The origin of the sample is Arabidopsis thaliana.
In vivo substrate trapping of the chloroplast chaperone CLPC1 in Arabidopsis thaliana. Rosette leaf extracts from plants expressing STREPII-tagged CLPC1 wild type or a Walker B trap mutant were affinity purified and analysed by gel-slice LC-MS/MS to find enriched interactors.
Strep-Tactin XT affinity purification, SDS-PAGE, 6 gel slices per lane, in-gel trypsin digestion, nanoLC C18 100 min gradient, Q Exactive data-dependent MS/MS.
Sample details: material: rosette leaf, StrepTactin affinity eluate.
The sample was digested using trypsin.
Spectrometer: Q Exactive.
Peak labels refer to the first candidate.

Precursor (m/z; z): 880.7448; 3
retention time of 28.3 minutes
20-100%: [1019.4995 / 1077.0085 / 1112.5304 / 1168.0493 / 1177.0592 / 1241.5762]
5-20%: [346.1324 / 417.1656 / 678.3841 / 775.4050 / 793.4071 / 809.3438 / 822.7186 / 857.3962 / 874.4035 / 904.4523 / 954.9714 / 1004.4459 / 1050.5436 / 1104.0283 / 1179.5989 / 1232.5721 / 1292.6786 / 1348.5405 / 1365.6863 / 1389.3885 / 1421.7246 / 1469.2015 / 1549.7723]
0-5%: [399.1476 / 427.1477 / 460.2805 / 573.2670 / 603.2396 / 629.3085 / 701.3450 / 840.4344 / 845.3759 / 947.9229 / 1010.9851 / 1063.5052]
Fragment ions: 1112.5304 [y19 2+], 1077.0085 [y18 2+], 1177.0592 [y20 2+], 1241.5762 [y21 2+], 1019.4995 [y17 2+], 1168.0493 [y20-H2O 2+], 954.9714 [y16 2+], 1421.7246 [y12], 1292.6786 [y11], 1232.5721 [y21-H2O 2+], 904.4523 [y15 2+], 1179.5989 [y10], 775.4050 [y13 2+], 678.3841 [y6], 793.4071 [y7], 1348.5405 [b12], 1050.5436 [y9], 1104.0283 [y19-NH3 2+], 417.1656 [b4], 460.2805 [y4], 399.1476 [b4-H2O], 1010.9851 [y17-NH3 2+]
First choice: ASEEADETEEKELEEKDAFAELK [very strong, 99%]
Chemical formula: C111H174N26O48 | Monoisotopic mass: 2639.1974 Da | Precursor mass error: +5.7 ppm | Bond coverage: 15 of 22 | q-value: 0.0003 | Measured neutral mass: 2639.213 Da | Stretches of unproven order: A1-S2, E15-K16, A18-F19, A20-K23